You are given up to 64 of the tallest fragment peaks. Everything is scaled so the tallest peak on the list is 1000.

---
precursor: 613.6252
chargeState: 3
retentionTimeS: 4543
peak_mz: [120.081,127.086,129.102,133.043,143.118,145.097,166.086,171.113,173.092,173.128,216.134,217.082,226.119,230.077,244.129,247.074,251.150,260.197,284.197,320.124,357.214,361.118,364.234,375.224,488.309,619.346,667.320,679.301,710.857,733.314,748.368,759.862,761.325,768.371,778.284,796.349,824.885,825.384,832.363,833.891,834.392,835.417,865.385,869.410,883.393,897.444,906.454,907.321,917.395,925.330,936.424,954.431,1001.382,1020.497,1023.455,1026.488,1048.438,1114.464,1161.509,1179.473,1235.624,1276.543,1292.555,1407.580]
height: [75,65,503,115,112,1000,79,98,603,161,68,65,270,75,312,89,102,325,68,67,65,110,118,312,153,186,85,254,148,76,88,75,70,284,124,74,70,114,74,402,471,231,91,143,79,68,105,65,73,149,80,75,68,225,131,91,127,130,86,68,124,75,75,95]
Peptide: TAMDNASKNASEMIDKL
Confidence: near certain, 99%
Other possibilities: -
Modified residues: none | Chemical formula: C74H127N21O29S2 | Calculated monoisotopic mass: 1837.8550 Da | Mass error: -0.7 ppm | Cleavages seen: 12 of 16 | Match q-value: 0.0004 | Source protein: ATP synthase F(1) complex subunit gamma, mitochondrial (ATP5F1C, P36542)
Peak labels: 260.197 (y2) | 375.224 (y3) | 488.309 (y4) | 619.346 (y5) | 835.417 (y7) | 906.454 (y8) | 1020.497 (y9) | 1235.624 (y11) | 710.857 (y13^2+) | 768.371 (y14^2+) | 833.891 (y15^2+) | 869.410 (y16^2+) | 173.092 (b2) | 357.214 (y3-H2O) | 759.862 (y14-NH3^2+) | 824.885 (y15-H2O^2+) | 825.384 (y15-NH3^2+) | 145.097 (a2) | 216.134 (internal SK) | 217.082 (internal SE) | 230.077 (internal DN) | 244.129 (internal DK) | 247.074 (internal MD) | 361.118 (internal MDN) | 834.392 (y15^2+ 13C)

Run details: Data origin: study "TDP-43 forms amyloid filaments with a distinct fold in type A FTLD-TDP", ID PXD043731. The sample analysed here came from Homo sapiens. Enzyme: chymotrypsin. Acquisition: HCD on Orbitrap Eclipse.